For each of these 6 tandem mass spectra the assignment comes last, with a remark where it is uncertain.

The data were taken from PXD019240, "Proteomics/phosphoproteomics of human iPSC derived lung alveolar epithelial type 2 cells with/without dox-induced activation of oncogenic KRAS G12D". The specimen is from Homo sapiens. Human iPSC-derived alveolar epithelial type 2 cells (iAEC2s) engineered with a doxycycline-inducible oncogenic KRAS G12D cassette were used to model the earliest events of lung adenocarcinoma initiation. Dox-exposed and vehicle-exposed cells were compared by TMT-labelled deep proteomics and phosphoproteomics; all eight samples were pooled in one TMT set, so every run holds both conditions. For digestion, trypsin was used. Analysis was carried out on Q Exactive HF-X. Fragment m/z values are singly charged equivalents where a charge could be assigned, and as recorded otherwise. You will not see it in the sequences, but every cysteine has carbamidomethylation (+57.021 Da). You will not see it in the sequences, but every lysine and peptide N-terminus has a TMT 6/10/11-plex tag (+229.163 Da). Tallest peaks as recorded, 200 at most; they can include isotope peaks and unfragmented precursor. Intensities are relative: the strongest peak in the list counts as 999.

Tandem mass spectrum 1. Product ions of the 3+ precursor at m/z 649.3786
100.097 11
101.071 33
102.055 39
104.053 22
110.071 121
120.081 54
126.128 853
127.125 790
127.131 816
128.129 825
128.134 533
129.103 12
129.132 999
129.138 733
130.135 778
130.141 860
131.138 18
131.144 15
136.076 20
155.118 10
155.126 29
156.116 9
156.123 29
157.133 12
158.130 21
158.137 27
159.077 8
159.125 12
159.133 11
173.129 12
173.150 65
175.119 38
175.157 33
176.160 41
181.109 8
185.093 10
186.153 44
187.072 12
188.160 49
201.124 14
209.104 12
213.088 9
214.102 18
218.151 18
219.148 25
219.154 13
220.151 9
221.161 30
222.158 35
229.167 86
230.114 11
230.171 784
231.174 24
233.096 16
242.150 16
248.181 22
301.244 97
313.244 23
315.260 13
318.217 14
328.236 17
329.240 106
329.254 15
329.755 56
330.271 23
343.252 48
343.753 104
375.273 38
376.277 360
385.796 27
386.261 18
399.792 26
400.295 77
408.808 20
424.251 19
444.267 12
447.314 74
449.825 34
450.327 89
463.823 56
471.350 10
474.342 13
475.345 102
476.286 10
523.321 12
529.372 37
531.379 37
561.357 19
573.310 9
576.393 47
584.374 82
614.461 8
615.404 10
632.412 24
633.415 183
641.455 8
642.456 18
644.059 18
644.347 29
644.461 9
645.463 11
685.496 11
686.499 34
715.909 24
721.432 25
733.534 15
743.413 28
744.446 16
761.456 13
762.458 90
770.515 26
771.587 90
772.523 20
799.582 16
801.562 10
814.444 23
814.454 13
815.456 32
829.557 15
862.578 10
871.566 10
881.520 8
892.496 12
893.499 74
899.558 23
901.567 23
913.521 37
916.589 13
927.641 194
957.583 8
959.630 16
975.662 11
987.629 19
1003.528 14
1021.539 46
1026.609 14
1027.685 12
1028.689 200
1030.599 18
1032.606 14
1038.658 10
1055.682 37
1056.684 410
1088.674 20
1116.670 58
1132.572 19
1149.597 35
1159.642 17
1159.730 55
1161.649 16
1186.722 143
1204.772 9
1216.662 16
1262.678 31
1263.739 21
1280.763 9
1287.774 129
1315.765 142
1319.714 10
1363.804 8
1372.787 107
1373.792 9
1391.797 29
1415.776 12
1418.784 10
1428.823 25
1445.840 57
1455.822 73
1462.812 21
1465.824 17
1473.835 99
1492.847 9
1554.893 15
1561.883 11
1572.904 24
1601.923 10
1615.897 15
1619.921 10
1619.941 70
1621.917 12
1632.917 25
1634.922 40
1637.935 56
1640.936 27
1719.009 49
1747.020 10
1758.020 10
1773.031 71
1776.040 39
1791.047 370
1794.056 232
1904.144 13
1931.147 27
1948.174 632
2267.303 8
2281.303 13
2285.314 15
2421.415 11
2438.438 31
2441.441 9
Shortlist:
1. VDEAVAVLQAHHAK | 90%
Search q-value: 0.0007
Protein's organism: Homo sapiens
Peak assignments:
- y1, 376.28
- y2, 447.31
- y3, 584.37
- y4, 721.43
- b1, 329.24
- b2, 444.27
- b3, 573.31
- b4, 644.35
- b5, 743.41
- b6, 814.45
- b7, 913.52
- b8, 1026.61
- a1, 301.24
- immonium Q, 101.07
- immonium E, 102.06
- immonium H, 110.07
- intact tag, 230.17
- tag reporter, 126.13
- tag reporter, 127.13
- tag reporter, 127.13
- tag reporter, 128.13
- tag reporter, 128.13
- tag reporter, 129.13
- tag reporter, 129.14
- tag reporter, 130.14
- tag reporter, 130.14
- tag reporter, 131.14
- tag reporter, 131.14
- intact tag isotope, 231.17

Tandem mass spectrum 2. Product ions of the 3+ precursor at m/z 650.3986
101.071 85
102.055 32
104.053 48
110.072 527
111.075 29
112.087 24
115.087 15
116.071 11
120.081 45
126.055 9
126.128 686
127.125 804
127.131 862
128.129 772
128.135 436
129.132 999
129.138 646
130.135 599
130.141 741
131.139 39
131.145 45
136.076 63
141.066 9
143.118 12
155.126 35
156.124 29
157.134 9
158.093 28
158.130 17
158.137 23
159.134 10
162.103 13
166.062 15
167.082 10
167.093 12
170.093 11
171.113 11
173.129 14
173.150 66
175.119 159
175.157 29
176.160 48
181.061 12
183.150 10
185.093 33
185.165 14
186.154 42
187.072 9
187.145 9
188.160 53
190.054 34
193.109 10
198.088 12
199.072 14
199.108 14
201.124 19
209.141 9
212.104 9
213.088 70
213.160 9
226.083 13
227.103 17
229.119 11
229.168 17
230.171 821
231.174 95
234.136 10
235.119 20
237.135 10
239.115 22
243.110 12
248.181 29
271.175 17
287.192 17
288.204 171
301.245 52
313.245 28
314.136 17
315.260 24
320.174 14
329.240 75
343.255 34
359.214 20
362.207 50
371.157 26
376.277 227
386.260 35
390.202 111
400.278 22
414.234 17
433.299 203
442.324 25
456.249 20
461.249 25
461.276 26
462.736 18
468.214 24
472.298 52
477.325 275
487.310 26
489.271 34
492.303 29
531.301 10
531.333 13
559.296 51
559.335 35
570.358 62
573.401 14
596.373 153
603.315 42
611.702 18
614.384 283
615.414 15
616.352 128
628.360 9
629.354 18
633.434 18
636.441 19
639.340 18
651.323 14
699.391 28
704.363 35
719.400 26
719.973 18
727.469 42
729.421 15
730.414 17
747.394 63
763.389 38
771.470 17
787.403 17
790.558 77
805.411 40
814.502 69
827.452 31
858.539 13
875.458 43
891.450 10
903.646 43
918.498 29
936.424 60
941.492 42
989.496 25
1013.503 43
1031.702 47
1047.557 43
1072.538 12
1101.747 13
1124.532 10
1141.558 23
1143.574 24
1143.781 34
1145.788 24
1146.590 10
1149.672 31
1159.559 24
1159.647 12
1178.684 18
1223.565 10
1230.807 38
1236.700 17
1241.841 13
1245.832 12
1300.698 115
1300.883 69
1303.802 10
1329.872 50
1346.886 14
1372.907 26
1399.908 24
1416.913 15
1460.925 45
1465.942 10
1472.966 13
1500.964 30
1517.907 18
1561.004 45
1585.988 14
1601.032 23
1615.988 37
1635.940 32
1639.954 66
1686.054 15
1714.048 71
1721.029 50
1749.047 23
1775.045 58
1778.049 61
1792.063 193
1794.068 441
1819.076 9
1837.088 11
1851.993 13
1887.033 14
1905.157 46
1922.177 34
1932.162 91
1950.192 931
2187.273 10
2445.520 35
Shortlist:
1. CVNTTLQIKGK | 90%
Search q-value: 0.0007
Protein's organism: Homo sapiens
Peak assignments:
- y1, 376.28
- y2, 433.30
- y3, 790.56
- y4, 903.65
- y5, 1031.70
- y7, 1245.83
- y8, 1346.89
- y9, 1460.93
- b1, 390.20
- b2, 489.27
- b3, 603.32
- b4, 704.36
- b5, 805.41
- b6, 918.50
- b8, 1159.65
- b5-H2O, 787.40
- a1, 362.21
- a2, 461.28
- immonium Q, 101.07
- intact tag, 230.17
- tag reporter, 126.13
- tag reporter, 127.13
- tag reporter, 127.13
- tag reporter, 128.13
- tag reporter, 128.14
- tag reporter, 129.13
- tag reporter, 129.14
- tag reporter, 130.14
- tag reporter, 130.14
- tag reporter, 131.14
- tag reporter, 131.15
- intact tag isotope, 231.17

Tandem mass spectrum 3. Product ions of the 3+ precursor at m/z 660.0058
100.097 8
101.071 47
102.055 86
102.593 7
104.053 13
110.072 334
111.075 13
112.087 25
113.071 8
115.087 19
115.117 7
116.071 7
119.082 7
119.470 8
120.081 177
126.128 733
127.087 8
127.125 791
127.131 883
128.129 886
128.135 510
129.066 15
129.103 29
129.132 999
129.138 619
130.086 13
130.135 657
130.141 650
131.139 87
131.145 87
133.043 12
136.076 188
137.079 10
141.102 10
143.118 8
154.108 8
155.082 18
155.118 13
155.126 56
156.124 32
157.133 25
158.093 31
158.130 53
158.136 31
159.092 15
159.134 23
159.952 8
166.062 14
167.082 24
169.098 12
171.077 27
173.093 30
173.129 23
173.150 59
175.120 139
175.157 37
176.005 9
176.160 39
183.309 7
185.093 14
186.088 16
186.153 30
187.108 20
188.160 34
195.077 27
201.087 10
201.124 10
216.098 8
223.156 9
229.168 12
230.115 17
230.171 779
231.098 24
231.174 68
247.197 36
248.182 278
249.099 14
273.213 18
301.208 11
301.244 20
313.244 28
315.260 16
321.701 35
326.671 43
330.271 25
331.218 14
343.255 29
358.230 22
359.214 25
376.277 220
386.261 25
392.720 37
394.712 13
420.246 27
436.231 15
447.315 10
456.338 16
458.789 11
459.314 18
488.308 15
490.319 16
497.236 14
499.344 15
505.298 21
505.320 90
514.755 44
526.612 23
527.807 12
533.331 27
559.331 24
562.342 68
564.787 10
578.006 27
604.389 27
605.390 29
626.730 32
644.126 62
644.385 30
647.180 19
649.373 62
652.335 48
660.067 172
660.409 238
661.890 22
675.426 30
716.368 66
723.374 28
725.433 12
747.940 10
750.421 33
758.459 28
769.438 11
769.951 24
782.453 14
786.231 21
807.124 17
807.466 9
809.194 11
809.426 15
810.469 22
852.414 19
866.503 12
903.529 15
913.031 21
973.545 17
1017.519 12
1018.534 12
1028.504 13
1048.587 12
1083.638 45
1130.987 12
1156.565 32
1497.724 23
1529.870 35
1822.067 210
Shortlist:
1. QFM(+15.99)AETQFTSGEK | 99%
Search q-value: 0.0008
Protein's organism: Homo sapiens
Peak assignments:
- y1, 376.28
- y2, 505.32
- y3, 562.34
- y4, 649.37
- y5, 750.42
- b1, 358.23
- b2, 505.30
- b3, 652.34
- b4, 723.37
- b5, 852.41
- b7-CH4SO, 1017.52
- immonium Q, 101.07
- immonium E, 102.06
- immonium M, 104.05
- immonium F, 120.08
- intact tag, 230.17
- tag reporter, 126.13
- tag reporter, 127.13
- tag reporter, 127.13
- tag reporter, 128.13
- tag reporter, 128.14
- tag reporter, 129.13
- tag reporter, 129.14
- tag reporter, 130.14
- tag reporter, 130.14
- tag reporter, 131.14
- tag reporter, 131.15
- intact tag isotope, 231.17

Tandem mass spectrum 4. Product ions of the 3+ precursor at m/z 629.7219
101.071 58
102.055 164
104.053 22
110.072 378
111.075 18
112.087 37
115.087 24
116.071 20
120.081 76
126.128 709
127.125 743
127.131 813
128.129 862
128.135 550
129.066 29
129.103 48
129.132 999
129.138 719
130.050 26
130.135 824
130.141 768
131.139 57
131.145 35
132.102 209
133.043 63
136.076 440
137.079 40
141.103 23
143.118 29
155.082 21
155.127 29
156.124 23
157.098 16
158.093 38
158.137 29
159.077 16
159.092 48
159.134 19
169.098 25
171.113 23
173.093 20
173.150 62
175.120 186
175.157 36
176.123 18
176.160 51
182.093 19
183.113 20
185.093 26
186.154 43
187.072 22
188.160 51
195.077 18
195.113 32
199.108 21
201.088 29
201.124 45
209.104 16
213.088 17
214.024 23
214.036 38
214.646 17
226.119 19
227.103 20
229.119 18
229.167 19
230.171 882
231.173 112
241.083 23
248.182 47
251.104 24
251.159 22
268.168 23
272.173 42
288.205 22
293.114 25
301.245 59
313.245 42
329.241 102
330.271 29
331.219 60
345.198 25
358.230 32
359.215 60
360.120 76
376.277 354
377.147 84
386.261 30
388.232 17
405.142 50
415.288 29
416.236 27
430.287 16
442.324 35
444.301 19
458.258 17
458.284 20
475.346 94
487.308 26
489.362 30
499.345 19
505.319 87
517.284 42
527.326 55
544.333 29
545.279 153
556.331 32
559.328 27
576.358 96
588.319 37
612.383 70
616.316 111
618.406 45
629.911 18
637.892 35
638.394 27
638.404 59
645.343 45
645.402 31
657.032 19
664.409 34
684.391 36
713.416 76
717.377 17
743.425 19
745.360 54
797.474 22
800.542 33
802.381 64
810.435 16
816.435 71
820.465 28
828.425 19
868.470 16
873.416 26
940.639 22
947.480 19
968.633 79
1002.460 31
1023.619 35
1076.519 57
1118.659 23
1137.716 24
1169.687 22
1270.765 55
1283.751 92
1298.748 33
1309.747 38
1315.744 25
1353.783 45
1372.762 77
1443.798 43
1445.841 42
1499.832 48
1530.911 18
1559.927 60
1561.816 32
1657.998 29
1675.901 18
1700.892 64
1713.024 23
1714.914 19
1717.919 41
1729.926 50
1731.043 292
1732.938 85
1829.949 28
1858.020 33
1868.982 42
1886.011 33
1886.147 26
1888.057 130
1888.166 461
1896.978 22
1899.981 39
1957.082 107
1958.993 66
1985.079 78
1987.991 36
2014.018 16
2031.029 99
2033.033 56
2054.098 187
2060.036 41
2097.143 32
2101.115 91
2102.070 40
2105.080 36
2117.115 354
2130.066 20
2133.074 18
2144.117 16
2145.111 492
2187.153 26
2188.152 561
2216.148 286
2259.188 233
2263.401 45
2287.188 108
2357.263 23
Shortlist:
1. VLGNPKSDELK | 90%
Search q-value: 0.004
Protein's organism: Homo sapiens
Peak assignments:
- y1, 376.28
- y2, 489.36
- y3, 618.41
- y5, 820.47
- y7++, 637.89
- y9, 1445.84
- b1, 329.24
- b2, 442.32
- b3, 499.35
- b7-NH3, 1137.72
- a1, 301.25
- immonium E, 102.06
- intact tag, 230.17
- tag reporter, 126.13
- tag reporter, 127.13
- tag reporter, 127.13
- tag reporter, 128.13
- tag reporter, 128.14
- tag reporter, 129.13
- tag reporter, 129.14
- tag reporter, 130.14
- tag reporter, 130.14
- tag reporter, 131.14
- tag reporter, 131.15
- intact tag isotope, 231.17
- y7++ isotope, 638.39

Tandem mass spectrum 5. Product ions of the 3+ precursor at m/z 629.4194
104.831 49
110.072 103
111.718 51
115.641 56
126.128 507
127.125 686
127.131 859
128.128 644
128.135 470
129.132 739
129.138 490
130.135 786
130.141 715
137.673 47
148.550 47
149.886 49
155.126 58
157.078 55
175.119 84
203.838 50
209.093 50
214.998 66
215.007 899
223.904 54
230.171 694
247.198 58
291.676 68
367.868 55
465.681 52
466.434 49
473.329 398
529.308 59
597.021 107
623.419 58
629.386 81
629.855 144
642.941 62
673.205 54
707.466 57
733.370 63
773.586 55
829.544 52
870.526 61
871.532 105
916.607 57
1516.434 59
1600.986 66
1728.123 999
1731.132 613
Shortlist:
1. ANVGAGKKPK | 60%
Peak assignments:
- y2, 473.33
- b8++, 707.47
- prec-H2O+++, 623.42
- intact tag, 230.17
- tag reporter, 126.13
- tag reporter, 127.13
- tag reporter, 127.13
- tag reporter, 128.13
- tag reporter, 128.14
- tag reporter, 129.13
- tag reporter, 129.14
- tag reporter, 130.14
- tag reporter, 130.14

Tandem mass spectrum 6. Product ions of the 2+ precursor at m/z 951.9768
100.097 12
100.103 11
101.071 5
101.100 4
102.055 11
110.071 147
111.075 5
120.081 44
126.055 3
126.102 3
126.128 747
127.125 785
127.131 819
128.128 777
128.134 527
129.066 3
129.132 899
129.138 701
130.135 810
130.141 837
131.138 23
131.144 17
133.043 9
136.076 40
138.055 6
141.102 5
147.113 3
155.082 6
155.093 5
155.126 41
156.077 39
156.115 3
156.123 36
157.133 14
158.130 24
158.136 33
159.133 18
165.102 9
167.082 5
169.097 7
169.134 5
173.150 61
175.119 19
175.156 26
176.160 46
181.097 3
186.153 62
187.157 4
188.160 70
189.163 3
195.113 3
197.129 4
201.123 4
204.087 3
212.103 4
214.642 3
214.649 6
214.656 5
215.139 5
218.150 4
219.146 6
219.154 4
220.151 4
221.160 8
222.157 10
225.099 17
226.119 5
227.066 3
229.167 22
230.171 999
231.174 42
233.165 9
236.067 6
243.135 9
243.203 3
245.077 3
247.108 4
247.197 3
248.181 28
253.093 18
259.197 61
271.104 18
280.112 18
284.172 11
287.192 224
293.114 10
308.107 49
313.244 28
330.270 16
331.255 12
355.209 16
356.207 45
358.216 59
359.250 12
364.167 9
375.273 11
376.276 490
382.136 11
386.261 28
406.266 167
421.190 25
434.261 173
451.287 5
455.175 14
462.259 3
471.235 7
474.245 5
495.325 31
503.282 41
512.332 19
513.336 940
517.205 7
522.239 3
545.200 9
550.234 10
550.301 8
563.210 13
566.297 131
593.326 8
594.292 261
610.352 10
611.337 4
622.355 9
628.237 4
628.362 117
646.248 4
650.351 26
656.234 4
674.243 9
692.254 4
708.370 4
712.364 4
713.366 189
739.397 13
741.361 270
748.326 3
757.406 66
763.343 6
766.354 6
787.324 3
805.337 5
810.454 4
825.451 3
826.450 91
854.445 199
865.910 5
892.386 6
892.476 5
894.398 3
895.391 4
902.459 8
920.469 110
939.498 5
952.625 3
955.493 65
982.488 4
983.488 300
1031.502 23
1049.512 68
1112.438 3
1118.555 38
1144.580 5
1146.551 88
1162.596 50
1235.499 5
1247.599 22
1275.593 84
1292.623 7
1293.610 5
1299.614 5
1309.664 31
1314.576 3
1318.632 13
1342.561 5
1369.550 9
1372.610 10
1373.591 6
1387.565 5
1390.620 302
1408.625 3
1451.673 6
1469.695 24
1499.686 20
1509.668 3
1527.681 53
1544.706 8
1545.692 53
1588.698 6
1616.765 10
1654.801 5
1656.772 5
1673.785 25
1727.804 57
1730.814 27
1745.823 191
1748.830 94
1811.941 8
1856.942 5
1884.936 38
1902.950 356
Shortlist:
1. GFCFLEYEDHK | 99%
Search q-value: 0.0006
Peak assignments:
- y1, 376.28
- y2, 513.34
- y3, 628.36
- y4, 757.41
- y5, 920.47
- y6, 1049.51
- y7, 1162.60
- y8, 1309.66
- y9, 1469.70
- y10, 1616.77
- b1, 287.19
- b2, 434.26
- b3, 594.29
- b4, 741.36
- b5, 854.45
- b6, 983.49
- b7, 1146.55
- b8, 1275.59
- b9, 1390.62
- b10, 1527.68
- y1-NH3, 359.25
- y2-H2O, 495.33
- y3-H2O, 610.35
- y3-NH3, 611.34
- y4-H2O, 739.40
- y5-H2O, 902.46
- y6-H2O, 1031.50
- y7-H2O, 1144.58
- y9-H2O, 1451.67
- b9-H2O, 1372.61
- b10-H2O, 1509.67
- a1, 259.20
- a2, 406.27
- a3, 566.30
- a4, 713.37
- a5, 826.45
- a6, 955.49
- a7, 1118.56
- a8, 1247.60
- a10, 1499.69
- prec, 1902.95
- internal LE-CO, 215.14
- internal DH-CO, 225.10
- internal ED-H2O, 227.07
- internal LE, 243.14
- internal ED, 245.08
- internal DH, 253.09
- internal FC-CO, 280.11
- internal EY, 293.11
- internal FC, 308.11
- internal EDH, 382.14
- internal CFL, 421.19
- internal FCF, 455.18
- internal YEDH, 545.20
- internal CFLE, 550.23
- immonium E, 102.06
- immonium H, 110.07
- immonium F, 120.08
- immonium C(cam), 133.04
- immonium Y, 136.08
- intact tag, 230.17
- tag reporter, 126.13
- tag reporter, 127.13
- tag reporter, 127.13
- tag reporter, 128.13
- tag reporter, 128.13
- tag reporter, 129.13
- tag reporter, 129.14
- tag reporter, 130.14
- tag reporter, 130.14
- tag reporter, 131.14
- tag reporter, 131.14
- immonium H isotope, 111.08
- intact tag isotope, 231.17